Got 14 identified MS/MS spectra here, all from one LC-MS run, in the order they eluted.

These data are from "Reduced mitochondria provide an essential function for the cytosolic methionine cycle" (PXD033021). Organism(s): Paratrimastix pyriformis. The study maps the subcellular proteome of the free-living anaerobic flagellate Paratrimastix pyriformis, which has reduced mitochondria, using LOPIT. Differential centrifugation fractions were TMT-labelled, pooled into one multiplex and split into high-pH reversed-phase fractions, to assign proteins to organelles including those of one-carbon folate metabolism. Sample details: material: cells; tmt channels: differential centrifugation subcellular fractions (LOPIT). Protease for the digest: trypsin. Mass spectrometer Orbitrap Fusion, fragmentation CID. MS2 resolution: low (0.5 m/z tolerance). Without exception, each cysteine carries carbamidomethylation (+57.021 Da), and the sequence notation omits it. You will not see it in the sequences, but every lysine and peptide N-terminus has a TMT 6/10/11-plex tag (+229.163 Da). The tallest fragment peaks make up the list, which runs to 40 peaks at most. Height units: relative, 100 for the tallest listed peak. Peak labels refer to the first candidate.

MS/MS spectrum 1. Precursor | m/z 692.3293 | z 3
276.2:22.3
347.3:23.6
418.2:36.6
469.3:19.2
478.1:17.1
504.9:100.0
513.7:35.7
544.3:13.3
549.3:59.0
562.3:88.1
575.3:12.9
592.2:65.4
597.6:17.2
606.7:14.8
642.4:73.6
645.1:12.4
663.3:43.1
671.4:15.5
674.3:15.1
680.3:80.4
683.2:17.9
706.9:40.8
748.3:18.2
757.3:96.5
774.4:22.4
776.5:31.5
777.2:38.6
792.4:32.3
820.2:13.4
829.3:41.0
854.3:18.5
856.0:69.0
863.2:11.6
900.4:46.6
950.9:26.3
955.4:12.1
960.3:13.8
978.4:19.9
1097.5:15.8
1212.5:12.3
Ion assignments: 276.2 is y2, 347.3 is y3, 418.2 is y4, 544.3 is y6-H2O, 549.3 is b9²⁺, 562.3 is y6, 606.7 is b10²⁺, 642.4 is b11²⁺, 663.3 is y7, 706.9 is b12²⁺, 748.3 is b13-H2O²⁺, 757.3 is b13²⁺, 774.4 is y8-H2O, 792.4 is y8, 829.3 is b15²⁺, 854.3 is b6, 856.0 is b16-H2O²⁺, 863.2 is y9, 900.4 is b17²⁺, 950.9 is b18²⁺, 955.4 is b7, 978.4 is y10, 1097.5 is b9, 1212.5 is b10
Ranking: {"TGYSSETAADAETGSAATR": 0.99}

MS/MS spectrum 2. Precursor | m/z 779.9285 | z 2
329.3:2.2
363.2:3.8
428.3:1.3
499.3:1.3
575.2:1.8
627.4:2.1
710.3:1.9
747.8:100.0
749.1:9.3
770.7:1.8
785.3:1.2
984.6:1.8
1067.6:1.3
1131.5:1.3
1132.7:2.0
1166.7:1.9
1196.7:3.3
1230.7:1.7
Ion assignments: 329.3 is b1, 363.2 is y3, 428.3 is b2, 499.3 is b3, 627.4 is b4, 984.6 is b7, 1196.7 is b9
Ranking: {"VVAQM(+15.99)PLPDSTR": 0.90}

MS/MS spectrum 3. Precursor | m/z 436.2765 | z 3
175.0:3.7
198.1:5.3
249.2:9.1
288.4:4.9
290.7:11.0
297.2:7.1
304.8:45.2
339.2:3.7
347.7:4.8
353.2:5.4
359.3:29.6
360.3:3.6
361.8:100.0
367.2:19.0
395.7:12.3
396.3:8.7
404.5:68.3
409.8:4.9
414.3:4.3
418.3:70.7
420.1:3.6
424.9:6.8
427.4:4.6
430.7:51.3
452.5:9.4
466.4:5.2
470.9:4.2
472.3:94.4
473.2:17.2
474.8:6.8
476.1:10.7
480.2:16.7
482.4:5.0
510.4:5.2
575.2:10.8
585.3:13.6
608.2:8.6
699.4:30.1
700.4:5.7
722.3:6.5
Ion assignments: 175.0 is y1, 304.8 is b3²⁺, 339.2 is a1, 359.3 is y3, 360.3 is y3+i, 361.8 is b4²⁺, 367.2 is b1, 414.3 is y7²⁺, 418.3 is b5²⁺, 470.9 is y8²⁺, 472.3 is y4, 473.2 is y4+i, 474.8 is b6²⁺, 480.2 is b2, 510.4 is b7²⁺, 585.3 is y5, 608.2 is b3, 699.4 is y6, 700.4 is y6+i, 722.3 is b4
Ranking: {"HLQNILALR": 0.99}

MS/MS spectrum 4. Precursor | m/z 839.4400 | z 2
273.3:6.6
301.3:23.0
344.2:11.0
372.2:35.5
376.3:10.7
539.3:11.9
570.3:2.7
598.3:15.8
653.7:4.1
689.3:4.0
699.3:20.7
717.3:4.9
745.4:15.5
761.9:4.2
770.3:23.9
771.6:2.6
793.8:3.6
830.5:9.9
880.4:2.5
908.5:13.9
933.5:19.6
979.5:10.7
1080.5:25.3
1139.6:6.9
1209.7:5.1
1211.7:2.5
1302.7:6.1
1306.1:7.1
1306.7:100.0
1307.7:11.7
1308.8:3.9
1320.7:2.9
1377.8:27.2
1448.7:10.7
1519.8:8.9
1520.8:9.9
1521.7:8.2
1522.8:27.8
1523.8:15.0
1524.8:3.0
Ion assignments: 273.3 is a1, 301.3 is b1, 344.2 is a2, 372.2 is b2, 376.3 is y1, 539.3 is y2, 570.3 is a4, 598.3 is b4, 653.7 is y8²⁺, 689.3 is y9²⁺, 699.3 is y3, 717.3 is a5, 745.4 is b5, 770.3 is y4, 830.5 is precursor-H2O²⁺, 908.5 is b6, 933.5 is y5, 979.5 is b7, 1080.5 is y6, 1139.6 is b8, 1209.7 is y7, 1302.7 is b9, 1306.7 is y8, 1307.7 is y8+i, 1377.8 is y9
Ranking: {"AAPEFYACYK": 0.99}

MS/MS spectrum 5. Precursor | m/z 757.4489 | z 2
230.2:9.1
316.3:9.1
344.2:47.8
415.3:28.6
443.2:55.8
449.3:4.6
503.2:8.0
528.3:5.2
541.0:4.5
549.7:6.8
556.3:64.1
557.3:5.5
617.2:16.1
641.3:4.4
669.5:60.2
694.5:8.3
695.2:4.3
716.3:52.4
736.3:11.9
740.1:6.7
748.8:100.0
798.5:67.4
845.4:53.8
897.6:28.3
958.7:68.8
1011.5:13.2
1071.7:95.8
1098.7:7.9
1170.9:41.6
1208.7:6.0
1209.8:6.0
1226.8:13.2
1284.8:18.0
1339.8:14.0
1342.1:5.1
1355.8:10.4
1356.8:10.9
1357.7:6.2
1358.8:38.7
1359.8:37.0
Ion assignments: 316.3 is a1, 344.2 is b1, 415.3 is a2, 443.2 is b2, 503.2 is y4, 528.3 is a3, 556.3 is b3, 557.3 is b3+i, 617.2 is y5, 641.3 is a4, 669.5 is b4, 716.3 is y6, 748.8 is precursor-H2O²⁺, 798.5 is b5, 845.4 is y7, 897.6 is b6, 958.7 is y8, 1011.5 is b7, 1071.7 is y9, 1098.7 is b8, 1170.9 is y10, 1208.7 is b9-H2O, 1226.8 is b9, 1339.8 is b10
Ranking: {"NVLIEVNSQIR": 0.99}

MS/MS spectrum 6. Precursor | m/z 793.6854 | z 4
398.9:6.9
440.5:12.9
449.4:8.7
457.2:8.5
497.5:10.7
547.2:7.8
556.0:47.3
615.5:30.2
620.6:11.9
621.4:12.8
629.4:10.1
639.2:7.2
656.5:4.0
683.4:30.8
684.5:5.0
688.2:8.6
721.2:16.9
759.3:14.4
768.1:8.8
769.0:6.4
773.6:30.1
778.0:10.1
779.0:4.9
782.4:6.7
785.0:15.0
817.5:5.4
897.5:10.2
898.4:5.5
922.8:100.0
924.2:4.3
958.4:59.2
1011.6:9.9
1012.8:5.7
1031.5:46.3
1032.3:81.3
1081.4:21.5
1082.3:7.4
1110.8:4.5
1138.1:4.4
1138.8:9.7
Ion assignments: 449.4 is b6²⁺, 457.2 is b2, 556.0 is b8²⁺, 615.5 is y16³⁺, 629.4 is b9²⁺, 639.2 is y17³⁺, 683.4 is b4, 684.5 is b4+i, 688.2 is y18³⁺, 721.2 is y19³⁺, 759.3 is y20³⁺ or y13-H2O²⁺, 768.1 is y13²⁺, 817.5 is y14²⁺, 897.5 is b6, 898.4 is b6+i, 922.8 is y16²⁺, 958.4 is y17²⁺, 1011.6 is b7, 1031.5 is y18²⁺, 1081.4 is y19²⁺, 1110.8 is b8, 1138.1 is y20²⁺
Ranking: {"LNPELTNVM(+15.99)APIVTDAVQIVHRPENR": 0.90}

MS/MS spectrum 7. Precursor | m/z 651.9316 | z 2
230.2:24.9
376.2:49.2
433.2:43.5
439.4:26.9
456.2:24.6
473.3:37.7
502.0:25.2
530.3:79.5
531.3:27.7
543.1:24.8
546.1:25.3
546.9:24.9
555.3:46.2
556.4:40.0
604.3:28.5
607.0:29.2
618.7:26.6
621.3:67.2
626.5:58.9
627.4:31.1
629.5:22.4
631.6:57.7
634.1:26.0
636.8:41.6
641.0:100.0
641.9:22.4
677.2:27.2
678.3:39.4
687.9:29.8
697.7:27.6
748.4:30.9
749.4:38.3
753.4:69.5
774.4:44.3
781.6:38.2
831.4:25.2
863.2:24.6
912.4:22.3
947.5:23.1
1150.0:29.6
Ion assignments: 376.2 is y1, 456.2 is b2 or y2-NH3, 473.3 is y2, 530.3 is y3, 531.3 is y3+i, 555.3 is b3, 626.5 is b4, 627.4 is b4+i, 677.2 is y4, 748.4 is y5
Ranking: {"LLVAFGPK": 0.99}

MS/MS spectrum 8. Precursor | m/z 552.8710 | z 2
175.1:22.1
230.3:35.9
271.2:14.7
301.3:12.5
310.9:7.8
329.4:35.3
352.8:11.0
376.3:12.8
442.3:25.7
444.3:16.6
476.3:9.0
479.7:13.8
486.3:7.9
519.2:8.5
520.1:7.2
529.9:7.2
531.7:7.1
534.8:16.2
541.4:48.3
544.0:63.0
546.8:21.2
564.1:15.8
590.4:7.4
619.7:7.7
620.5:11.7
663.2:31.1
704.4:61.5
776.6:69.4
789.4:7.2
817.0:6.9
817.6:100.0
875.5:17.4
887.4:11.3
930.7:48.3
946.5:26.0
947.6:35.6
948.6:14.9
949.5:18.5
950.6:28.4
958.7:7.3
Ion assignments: 175.1 is y1, 271.2 is y2-NH3, 301.3 is a1, 329.4 is b1, 442.3 is b2, 541.4 is b3, 544.0 is precursor-H2O²⁺, 663.2 is y5, 704.4 is b4, 776.6 is y6, 817.6 is b5, 930.7 is b6
Ranking: {"VLVYILR": 0.99}

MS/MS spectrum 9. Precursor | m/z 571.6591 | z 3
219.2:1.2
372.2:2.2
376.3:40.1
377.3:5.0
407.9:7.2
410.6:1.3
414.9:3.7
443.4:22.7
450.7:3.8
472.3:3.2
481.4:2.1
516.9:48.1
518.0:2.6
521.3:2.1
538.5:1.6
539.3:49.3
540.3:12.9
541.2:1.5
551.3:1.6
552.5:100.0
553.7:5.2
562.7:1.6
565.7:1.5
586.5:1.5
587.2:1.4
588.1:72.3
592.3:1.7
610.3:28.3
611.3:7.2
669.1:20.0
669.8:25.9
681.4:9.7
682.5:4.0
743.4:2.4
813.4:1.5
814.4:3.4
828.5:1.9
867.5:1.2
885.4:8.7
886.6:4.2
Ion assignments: 372.2 is b2, 376.3 is y1, 377.3 is y1+i, 407.9 is b6²⁺, 414.9 is y5²⁺, 443.4 is b7²⁺, 450.7 is y6²⁺, 516.9 is b8²⁺, 521.3 is y2-H2O, 539.3 is y2, 540.3 is y2+i, 552.5 is b9²⁺, 588.1 is b10²⁺, 610.3 is y3, 611.3 is y3+i, 669.8 is b11²⁺, 681.4 is y4, 682.5 is y4+i, 743.4 is b5, 814.4 is b6, 828.5 is y5, 885.4 is b7, 886.6 is b7+i
Ranking: {"AAEIEAAFAAYK": 0.99}

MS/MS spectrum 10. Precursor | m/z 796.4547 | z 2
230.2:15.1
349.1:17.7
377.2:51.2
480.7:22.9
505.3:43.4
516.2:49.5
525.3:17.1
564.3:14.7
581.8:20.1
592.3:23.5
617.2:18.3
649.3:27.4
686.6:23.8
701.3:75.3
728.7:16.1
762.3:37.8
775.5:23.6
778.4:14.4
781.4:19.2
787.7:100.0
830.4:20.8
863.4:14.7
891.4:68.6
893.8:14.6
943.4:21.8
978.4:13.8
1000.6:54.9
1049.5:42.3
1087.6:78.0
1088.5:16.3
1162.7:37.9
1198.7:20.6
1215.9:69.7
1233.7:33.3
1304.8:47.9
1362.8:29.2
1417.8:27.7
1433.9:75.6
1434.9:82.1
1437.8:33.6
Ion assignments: 377.2 is b1, 505.3 is b2, 525.3 is y5-H2O, 564.3 is a3, 592.3 is b3, 649.3 is b4, 701.3 is y7, 762.3 is b5, 787.7 is precursor-H2O²⁺, 830.4 is y8, 891.4 is b6, 943.4 is y9, 978.4 is b7, 1000.6 is y10, 1049.5 is b8, 1087.6 is y11, 1088.5 is y11+i, 1162.7 is b9, 1198.7 is y12-NH3, 1215.9 is y12, 1233.7 is b10, 1304.8 is b11, 1417.8 is b12
Ranking: {"FQSGLESALAAIR": 0.99}

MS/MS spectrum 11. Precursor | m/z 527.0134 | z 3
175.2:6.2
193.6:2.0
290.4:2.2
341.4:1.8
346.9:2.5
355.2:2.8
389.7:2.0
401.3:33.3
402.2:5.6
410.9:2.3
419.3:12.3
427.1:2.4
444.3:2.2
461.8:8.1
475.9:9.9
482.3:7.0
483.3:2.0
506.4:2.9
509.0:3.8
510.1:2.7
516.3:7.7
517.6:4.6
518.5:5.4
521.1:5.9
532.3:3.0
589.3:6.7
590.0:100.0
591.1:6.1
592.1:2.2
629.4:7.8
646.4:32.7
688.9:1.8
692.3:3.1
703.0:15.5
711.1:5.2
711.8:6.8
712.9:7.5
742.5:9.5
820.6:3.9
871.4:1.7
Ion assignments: 175.2 is y1, 193.6 is b1²⁺, 401.3 is y3, 402.2 is y3+i, 419.3 is b5²⁺, 475.9 is b6²⁺, 482.3 is b2-NH3, 483.3 is b2-NH3+i, 516.3 is y4, 590.0 is b8²⁺, 629.4 is y5, 646.4 is b9²⁺, 703.0 is b10²⁺, 742.5 is y6
Ranking: {"RLPLQLIDLLR": 0.99}

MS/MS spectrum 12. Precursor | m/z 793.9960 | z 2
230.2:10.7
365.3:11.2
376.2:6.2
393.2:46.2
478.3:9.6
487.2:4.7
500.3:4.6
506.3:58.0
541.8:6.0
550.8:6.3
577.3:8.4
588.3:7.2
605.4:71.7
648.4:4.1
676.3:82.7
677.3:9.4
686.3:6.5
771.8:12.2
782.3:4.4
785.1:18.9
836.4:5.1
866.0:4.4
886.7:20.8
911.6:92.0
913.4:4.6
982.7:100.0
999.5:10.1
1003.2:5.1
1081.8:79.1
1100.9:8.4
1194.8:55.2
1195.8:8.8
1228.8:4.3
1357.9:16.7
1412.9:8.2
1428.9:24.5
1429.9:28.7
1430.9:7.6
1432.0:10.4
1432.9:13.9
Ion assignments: 365.3 is a1, 393.2 is b1, 478.3 is a2, 487.2 is y4, 506.3 is b2, 541.8 is y10²⁺, 577.3 is a3, 588.3 is y5, 605.4 is b3, 648.4 is a4, 676.3 is b4, 677.3 is b4+i, 785.1 is precursor-H2O²⁺, 886.7 is b6, 911.6 is y8, 982.7 is y9, 999.5 is b7, 1081.8 is y10, 1100.9 is b8, 1194.8 is y11, 1195.8 is y11+i, 1228.8 is b9, 1412.9 is b11
Ranking: {"YLVAPLITQLAR": 0.99}

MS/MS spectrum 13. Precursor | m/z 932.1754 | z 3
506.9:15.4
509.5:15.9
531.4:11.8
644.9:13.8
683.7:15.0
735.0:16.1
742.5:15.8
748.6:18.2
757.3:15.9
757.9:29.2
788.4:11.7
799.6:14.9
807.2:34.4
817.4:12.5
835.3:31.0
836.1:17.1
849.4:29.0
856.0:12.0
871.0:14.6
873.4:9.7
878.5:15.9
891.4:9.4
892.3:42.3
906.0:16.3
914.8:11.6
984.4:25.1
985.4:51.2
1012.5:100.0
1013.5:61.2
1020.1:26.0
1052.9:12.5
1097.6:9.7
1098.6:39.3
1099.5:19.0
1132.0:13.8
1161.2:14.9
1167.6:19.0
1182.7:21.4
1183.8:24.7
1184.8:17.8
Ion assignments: 506.9 is y9²⁺, 531.4 is b2, 748.6 is b11-H2O²⁺, 757.3 is b11²⁺, 807.2 is b12²⁺, 835.3 is b13²⁺, 849.4 is y16²⁺, 892.3 is b14²⁺, 906.0 is y17²⁺, 984.4 is b6, 1012.5 is y9, 1013.5 is y9+i, 1020.1 is y19²⁺, 1098.6 is b7, 1099.5 is b7+i, 1167.6 is a8, 1182.7 is y11
Ranking: {"DWPQDINPNGFVGLPVSIQSLLR": 0.90}

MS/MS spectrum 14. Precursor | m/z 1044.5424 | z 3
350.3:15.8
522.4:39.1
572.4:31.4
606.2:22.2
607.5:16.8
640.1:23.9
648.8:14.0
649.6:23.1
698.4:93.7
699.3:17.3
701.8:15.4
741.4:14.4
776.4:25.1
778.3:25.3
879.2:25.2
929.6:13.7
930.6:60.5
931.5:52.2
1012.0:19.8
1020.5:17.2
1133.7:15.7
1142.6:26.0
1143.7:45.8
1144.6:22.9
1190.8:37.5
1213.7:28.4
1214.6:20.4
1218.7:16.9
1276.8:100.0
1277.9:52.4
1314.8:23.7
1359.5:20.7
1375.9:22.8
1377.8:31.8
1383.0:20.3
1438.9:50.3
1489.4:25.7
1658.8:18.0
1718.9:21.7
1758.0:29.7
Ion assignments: 522.4 is b7²⁺, 606.2 is y5, 776.4 is y7, 879.2 is b14²⁺, 930.6 is b6, 1142.6 is b8, 1213.7 is b9, 1214.6 is b9+i, 1276.8 is y12, 1277.9 is y12+i, 1314.8 is b10, 1375.9 is y13, 1718.9 is y16
Ranking: {"EANEEQIVATVEDVVSGLQDGLHVITH": 0.90}